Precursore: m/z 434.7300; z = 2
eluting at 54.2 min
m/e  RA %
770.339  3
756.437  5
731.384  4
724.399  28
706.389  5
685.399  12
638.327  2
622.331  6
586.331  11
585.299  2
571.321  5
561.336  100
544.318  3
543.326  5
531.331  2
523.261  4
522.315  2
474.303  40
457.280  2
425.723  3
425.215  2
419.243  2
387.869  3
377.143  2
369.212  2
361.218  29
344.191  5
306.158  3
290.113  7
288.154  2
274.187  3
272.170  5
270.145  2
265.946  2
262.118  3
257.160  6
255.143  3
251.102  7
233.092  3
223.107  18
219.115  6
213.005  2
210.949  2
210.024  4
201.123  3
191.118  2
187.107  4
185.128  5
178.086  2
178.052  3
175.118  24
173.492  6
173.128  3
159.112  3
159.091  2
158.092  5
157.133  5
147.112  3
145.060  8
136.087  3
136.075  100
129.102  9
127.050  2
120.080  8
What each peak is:
175.118: y1
274.187: y2
361.218: y3
474.303: y4
561.336: y5
724.399: y6
145.060: b2
158.092: y1-NH3
257.160: y2-NH3
344.191: y3-NH3
457.280: y4-NH3
543.326: y5-H2O
272.170: y5-H2O²⁺
706.389: y6-H2O
127.050: b2-H2O
290.113: b3-H2O
377.143: b4-H2O
425.723: precursor-H2O²⁺
159.112: internal-SV-CO
173.128: internal-SL-CO
187.107: internal-SV
201.123: internal-SL
223.107: internal-SY-CO
233.092: internal-SY-H2O
251.102: internal-SY
270.145: internal-SLS-H2O
288.154: internal-SLS
136.075: Y immonium
Sequences that fit:
- GSYSLSVR | confident
Bond coverage: 6 of 7; From protein: Tyrosine-protein kinase HCK (Hck, P08103); Residues: 176-183; Organism: Mus musculus; Stretches of unproven order: G1-S2

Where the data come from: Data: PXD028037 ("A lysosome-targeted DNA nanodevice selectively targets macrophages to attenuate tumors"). The sample analysed here came from Mus musculus. The peptides come from proteins digested with trypsin. Instrument: Orbitrap Fusion Lumos; fragmentation: HCD.